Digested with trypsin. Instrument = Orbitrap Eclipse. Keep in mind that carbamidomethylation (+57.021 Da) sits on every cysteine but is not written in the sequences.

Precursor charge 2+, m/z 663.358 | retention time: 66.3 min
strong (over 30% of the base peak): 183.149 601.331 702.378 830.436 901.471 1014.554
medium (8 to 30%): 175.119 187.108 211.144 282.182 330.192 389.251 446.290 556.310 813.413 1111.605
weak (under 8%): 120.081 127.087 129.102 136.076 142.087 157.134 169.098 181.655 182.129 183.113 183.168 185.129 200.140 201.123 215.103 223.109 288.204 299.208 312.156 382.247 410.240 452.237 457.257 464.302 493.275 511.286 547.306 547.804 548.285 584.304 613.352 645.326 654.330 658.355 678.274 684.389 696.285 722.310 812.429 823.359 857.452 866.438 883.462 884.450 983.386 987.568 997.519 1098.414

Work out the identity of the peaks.
175.12 y1+ +R | 288.20 y2+ +L | 389.25 y3+ +T | 601.33 y5+ +PD | 702.38 y6+ +T | 830.44 y7+ +Q | 901.47 y8+ +A | 1014.55 y9+ +L | 1111.61 y10+ +P | 556.31 y10++ | 215.10 b2+ +DV | 312.16 b3+ +P | 584.30 y5-NH3+ | 812.43 y7-H2O+ | 813.41 y7-NH3+ | 883.46 y8-H2O+ | 884.45 y8-NH3+ | 547.31 y10-H2O++ | 187.11 a2+ | 157.13 int(LA-CO) | 183.15 int(PL-CO) | 185.13 int(LA) | 211.14 int(PL) | 282.18 int(PLA) | 410.24 int(PLAQ) | 511.29 int(PLAQT) | 547.80 y10-H2O++ M+1

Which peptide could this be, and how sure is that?
DVPLAQTPDTLR
Match confidence: confident

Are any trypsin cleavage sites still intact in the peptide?
Zero missed sites.

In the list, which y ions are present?
y1, y2, y3, y5, y6, y7, y8, y9 and y10.

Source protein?
DNA polymerase I (polA, P9WNU5), residues 262 to 273.

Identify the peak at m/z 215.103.
The identity of the m/z 215.103 peak is b2+: the first 2 residues (DV), charge 1+.